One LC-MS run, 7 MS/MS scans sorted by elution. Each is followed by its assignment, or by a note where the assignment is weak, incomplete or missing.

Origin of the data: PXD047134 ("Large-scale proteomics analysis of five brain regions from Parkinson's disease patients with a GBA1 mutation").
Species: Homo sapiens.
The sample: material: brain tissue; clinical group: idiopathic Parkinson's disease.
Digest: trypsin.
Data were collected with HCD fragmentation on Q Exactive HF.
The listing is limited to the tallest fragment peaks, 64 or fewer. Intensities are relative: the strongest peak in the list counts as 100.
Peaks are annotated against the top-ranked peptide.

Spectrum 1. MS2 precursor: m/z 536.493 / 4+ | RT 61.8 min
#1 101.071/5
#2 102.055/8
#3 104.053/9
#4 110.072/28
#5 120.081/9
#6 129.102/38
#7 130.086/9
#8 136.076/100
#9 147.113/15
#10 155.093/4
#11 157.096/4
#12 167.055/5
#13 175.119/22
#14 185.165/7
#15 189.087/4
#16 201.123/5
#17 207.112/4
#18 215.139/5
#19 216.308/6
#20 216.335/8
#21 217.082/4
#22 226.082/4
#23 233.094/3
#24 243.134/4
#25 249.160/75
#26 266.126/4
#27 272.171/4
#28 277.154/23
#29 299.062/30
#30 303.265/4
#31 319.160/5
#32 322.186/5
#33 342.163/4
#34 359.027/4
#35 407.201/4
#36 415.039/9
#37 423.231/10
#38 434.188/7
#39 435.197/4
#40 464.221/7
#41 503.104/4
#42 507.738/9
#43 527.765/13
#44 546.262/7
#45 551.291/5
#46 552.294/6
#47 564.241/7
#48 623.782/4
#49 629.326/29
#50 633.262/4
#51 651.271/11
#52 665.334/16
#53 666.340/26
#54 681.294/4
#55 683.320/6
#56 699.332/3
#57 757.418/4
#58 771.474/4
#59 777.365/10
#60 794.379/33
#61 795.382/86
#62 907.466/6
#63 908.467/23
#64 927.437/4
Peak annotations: y_1+ = 147.113, y_3+ = 319.160, y_4+ = 434.188, y_8+ = 927.437, y_8++ = 464.221, y_9++ = 507.738, y_11++ = 623.782, y_12++ = 681.294, b_2+ = 217.082, y_1-H2O+ = 129.102, y_1-NH3+ = 130.086, b_4-H2O+ = 435.197, b_6-H2O+ = 651.271, a_1+ = 102.055, a_2+ = 189.087, Imm-M = 104.053, Imm-H = 110.072
Sequence: ESVHESIDTMSPMHKN[+0.9840]GDK
Reliability: firm, 98%
Modified residues: deamidation on N16 | Formula: C87H139N25O34S2 | Monoisotopic mass: 2141.9358 Da | Backbone bonds with an ion: 8 of 18 | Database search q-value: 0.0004 | Neutral mass: 2141.943 Da

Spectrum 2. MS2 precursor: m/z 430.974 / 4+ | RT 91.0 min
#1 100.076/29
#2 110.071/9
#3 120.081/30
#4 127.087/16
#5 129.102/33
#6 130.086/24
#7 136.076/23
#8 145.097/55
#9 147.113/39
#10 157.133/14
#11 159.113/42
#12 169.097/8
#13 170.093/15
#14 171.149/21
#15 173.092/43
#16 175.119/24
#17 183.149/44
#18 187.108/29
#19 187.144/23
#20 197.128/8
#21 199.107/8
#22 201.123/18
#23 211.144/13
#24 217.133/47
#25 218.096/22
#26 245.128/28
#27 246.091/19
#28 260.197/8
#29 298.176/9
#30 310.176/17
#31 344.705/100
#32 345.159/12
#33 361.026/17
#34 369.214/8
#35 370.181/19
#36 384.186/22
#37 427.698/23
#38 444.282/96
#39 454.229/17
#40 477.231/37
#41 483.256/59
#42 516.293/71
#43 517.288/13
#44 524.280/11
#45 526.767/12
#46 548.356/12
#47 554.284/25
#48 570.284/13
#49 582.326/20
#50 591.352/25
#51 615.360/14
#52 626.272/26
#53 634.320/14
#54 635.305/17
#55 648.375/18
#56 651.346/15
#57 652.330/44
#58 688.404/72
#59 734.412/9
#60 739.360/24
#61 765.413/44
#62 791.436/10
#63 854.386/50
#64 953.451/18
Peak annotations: -
Sequence: not identified
Neutral mass: 1719.867 Da

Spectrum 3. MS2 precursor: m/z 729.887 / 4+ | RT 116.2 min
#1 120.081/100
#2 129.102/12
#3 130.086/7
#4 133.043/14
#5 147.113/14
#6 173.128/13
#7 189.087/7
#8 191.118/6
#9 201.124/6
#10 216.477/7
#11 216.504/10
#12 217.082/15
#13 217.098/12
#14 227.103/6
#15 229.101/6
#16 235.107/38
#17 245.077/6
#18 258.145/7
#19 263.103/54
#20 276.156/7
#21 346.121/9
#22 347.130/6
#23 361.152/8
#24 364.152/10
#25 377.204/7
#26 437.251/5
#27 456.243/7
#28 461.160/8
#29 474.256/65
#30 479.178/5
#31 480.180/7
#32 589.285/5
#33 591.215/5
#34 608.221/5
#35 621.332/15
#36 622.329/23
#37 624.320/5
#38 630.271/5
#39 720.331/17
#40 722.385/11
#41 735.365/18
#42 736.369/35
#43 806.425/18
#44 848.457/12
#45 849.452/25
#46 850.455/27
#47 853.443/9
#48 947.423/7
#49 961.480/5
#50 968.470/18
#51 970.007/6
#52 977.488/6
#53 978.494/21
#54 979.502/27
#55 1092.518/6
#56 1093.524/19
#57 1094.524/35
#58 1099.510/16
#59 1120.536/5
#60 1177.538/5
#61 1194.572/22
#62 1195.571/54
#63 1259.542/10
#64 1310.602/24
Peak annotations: y_1+ = 147.113, y_12++ = 624.320, y_14++ = 722.385, y_16++ = 806.425, y_19++ = 970.007, y_1-H2O+ = 129.102, y_1-NH3+ = 130.086, y_5-NH3+ = 474.256
Sequence: IPEPVKN[+0.9840]QAPMVPAPVKDEGPMVSASVK
Reliability: speculative, 35%
Not ruled out: IPEPVKNQ[+0.9840]APMVPAPVKDEGPMVSASVK (speculative, 10%)
Neutral mass: 2915.519 Da

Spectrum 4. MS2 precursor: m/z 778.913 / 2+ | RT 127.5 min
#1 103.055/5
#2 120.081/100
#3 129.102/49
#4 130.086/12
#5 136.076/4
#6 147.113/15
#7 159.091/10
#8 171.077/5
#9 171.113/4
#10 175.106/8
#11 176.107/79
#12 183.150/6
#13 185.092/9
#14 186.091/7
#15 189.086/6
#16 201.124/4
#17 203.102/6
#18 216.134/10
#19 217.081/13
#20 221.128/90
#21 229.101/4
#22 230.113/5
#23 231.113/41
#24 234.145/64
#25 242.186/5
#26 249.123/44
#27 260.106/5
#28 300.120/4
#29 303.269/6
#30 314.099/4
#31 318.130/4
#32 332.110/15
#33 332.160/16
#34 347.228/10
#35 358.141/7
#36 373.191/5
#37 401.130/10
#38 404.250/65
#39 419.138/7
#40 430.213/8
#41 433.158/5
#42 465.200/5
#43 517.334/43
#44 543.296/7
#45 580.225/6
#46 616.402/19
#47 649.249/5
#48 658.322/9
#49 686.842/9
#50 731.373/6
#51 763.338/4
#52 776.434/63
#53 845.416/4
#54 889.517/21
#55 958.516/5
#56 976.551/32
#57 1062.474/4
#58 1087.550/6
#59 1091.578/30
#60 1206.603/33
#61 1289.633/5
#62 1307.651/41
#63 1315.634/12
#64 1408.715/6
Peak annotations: y_1+ = 147.113, y_6+ = 731.373, y_7+ = 845.416, y_8+ = 958.516, y_9+ = 1087.550, y_11+ = 1315.634, y_11++ = 658.322, b_2+ = 242.186, y_1-H2O+ = 129.102, y_1-NH3+ = 130.086
Sequence: LKPMEINPEMLNK
Reliability: good, 85%
Modified residues: none | Formula: C68H117N17O20S2 | Monoisotopic mass: 1555.8102 Da | Backbone bonds with an ion: 6 of 12 | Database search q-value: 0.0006 | Neutral mass: 1555.811 Da

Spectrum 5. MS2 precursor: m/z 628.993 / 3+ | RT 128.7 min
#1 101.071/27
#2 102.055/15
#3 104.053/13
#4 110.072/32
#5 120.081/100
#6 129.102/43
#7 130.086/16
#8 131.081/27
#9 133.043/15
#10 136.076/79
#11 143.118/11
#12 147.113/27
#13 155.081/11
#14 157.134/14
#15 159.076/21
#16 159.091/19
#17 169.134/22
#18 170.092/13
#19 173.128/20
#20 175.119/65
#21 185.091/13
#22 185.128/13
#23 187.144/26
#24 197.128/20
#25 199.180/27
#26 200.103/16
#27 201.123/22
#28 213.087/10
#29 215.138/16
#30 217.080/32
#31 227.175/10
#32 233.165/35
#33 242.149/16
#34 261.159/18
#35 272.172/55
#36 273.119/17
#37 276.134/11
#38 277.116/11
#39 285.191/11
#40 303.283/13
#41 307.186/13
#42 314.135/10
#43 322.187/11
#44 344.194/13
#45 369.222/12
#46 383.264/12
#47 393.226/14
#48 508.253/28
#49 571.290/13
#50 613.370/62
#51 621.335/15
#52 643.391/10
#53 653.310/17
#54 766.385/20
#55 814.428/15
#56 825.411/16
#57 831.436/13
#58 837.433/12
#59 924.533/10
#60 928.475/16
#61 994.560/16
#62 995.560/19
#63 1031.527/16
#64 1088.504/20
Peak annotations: y_1+ = 175.119, y_5+ = 613.370, y_5++ = 307.186, y_7+ = 814.428, y_8+ = 928.475, y_9+ = 1088.504, b_2+ = 159.076, b_4+ = 273.119, a_2+ = 131.081, Imm-E = 102.055, Imm-C(cam) = 133.043
Sequence: SAGGVLAGALC[+57.0215]NSNPELVR
Reliability: good, 85%
Modified residues: carbamidomethylation on C11 | Formula: C78H133N25O27S | Monoisotopic mass: 1883.9523 Da | Backbone bonds with an ion: 7 of 18 | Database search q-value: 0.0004 | Neutral mass: 1883.957 Da

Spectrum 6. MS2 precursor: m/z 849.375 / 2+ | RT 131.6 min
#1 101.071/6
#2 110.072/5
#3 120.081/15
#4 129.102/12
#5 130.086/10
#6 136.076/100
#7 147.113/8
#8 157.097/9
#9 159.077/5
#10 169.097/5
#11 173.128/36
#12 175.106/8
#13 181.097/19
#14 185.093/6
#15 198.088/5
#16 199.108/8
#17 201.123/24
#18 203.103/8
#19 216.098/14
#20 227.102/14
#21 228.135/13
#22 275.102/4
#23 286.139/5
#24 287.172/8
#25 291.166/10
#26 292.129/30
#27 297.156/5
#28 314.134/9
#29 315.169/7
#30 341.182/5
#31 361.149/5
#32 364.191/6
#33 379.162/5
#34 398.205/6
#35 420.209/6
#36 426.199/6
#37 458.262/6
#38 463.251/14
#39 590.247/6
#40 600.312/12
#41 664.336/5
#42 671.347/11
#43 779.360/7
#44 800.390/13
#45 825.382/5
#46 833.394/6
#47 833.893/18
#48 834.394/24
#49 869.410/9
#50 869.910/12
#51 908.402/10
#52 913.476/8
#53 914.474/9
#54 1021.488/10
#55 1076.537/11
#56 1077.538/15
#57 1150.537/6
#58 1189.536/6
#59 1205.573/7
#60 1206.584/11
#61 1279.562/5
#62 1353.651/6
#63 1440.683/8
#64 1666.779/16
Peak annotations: y_1+ = 147.113, y_3+ = 291.166, y_4+ = 420.209, y_6+ = 664.336, y_11+ = 1279.562, b_2+ = 203.103, y_1-H2O+ = 129.102, y_1-NH3+ = 130.086, b_2-H2O+ = 185.093, b_3-H2O+ = 286.139, a_2+ = 175.106
Sequence: TTTDDELEEMLESGK
Reliability: good, 90%
Modified residues: none | Formula: C68H112N16O32S | Monoisotopic mass: 1696.7349 Da | Backbone bonds with an ion: 6 of 14 | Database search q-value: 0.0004 | Neutral mass: 1696.735 Da

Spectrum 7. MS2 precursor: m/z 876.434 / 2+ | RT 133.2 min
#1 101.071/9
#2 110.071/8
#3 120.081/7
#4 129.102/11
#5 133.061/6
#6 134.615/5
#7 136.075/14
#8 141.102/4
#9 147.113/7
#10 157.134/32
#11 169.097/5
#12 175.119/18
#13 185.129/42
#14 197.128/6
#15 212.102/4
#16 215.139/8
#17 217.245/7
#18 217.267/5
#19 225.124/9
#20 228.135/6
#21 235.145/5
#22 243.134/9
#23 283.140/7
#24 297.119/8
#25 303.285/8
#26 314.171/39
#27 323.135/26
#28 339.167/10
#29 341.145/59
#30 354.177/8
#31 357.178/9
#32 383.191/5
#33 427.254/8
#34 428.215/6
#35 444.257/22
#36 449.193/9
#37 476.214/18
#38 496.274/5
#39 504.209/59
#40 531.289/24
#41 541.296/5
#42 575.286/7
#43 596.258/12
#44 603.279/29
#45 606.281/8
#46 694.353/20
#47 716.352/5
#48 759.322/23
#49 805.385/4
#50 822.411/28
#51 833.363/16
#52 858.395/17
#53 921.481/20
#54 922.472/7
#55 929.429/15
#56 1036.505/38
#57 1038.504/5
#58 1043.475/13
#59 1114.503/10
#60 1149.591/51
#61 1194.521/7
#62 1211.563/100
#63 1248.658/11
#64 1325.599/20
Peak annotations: y_1+ = 175.119, y_3+ = 449.193, y_4+ = 596.258, y_5+ = 759.322, y_6+ = 858.395, y_7+ = 929.429, y_8+ = 1043.475, y_9+ = 1114.503, y_10+ = 1211.563, y_10++ = 606.281, y_11+ = 1325.599, b_2+ = 185.129, b_3+ = 314.171, b_4+ = 427.254, b_5+ = 541.296, y_10-NH3+ = 1194.521, a_2+ = 157.134, internal NPA = 283.140, internal ELN-H2O = 339.167, internal PANA = 354.177, internal ELN = 357.178, Imm-F = 120.081, Imm-Y = 136.075
Sequence: AIELNPANAVYFC[+57.0215]NR
Reliability: good, 90%
Modified residues: carbamidomethylation on C13 | Formula: C77H118N22O23S | Monoisotopic mass: 1750.8461 Da | Backbone bonds with an ion: 12 of 14 | Neutral mass: 1750.853 Da